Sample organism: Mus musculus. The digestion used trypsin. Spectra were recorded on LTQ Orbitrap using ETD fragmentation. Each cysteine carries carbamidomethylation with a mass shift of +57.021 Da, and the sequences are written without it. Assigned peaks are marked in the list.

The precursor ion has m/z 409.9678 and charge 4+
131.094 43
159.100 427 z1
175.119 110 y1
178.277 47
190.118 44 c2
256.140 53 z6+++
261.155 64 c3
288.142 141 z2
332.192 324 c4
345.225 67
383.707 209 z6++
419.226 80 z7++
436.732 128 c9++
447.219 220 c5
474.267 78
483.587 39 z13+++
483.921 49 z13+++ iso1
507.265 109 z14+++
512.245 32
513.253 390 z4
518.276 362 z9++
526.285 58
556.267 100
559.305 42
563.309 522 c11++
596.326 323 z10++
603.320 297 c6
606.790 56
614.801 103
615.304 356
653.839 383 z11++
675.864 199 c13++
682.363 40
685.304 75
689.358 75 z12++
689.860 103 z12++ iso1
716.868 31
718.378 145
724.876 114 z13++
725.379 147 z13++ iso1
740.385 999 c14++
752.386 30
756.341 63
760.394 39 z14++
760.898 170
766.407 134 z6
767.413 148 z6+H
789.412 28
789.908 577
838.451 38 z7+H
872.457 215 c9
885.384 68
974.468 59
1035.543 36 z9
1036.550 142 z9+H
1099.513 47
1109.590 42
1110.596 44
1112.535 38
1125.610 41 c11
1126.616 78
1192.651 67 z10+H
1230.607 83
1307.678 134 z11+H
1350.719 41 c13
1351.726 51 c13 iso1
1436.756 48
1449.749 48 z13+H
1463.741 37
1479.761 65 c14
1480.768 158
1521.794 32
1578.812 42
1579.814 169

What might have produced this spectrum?
TAAADRTPARPQPER (prob. 0.99)